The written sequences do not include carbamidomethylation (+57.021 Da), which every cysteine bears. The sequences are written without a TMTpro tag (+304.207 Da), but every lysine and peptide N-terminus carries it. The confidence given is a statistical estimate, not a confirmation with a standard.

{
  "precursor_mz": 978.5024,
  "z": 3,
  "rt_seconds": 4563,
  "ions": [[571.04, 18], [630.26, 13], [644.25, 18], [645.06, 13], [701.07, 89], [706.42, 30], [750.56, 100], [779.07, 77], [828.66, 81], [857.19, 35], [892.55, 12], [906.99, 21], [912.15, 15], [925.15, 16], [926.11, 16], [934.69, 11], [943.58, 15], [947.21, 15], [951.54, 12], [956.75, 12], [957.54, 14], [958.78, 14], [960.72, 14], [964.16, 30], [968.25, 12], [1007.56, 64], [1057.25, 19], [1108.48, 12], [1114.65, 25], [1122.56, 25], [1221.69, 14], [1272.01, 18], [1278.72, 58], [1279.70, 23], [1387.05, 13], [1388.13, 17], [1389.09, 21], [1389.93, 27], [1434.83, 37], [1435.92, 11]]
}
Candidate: NKCEFLVGVGVDGEDNTVGCR, probability 0.99
Formula: C111[13C]14H203N31[15N]4O41S2 | Calculated mass: 2932.4668 Da | Matched intensity: 71% | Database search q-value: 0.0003 | Protein: tRNA (uracil-5-)-methyltransferase homolog A (TRMT2A, Q8IZ69) | Stretches of unproven order: N1-E4, F5-L6, G13-E14, N16-V18, G19-R21
What each peak is: 571.04 -> b4++ | 701.07 -> b6++ | 706.42 -> y6 | 750.56 -> b7++ | 779.07 -> b8++ | 828.66 -> b9++ | 857.19 -> b10++ | 906.99 -> b11++ | 964.16 -> b12++ | 1007.56 -> y9 | 1057.25 -> b14++ | 1114.65 -> b15++ | 1122.56 -> y10 | 1221.69 -> y11 | 1272.01 -> b18++ | 1278.72 -> y12 | 1279.70 -> y12 isotope | 1434.83 -> y14 | 1435.92 -> y14 isotope

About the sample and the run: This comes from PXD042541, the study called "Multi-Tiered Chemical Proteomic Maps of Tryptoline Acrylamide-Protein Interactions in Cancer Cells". Sample organism: Homo sapiens. Sample conditions: strain: Ramos; material: cells. The peptides result from digestion with trypsin. The data were collected using CID fragmentation. MS2 resolution: low (0.5 m/z tolerance).